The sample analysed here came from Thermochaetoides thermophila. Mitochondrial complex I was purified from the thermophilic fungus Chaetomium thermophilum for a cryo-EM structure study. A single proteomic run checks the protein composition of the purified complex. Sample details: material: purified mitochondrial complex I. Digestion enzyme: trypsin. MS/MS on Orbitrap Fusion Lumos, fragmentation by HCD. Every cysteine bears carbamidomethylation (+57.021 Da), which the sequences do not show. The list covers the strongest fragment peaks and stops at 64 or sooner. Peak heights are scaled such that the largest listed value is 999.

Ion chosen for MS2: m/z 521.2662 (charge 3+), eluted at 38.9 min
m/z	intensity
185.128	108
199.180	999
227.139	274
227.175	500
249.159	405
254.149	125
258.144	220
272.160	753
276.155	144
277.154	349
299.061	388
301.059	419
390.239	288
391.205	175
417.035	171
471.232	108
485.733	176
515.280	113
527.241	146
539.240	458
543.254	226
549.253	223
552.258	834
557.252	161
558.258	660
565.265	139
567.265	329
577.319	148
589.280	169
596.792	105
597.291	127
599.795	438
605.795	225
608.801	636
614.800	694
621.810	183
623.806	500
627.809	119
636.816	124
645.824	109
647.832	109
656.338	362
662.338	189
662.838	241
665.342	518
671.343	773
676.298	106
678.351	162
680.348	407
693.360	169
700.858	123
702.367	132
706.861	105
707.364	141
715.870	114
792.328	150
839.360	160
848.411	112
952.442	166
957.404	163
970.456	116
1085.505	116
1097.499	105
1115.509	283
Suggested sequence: unassigned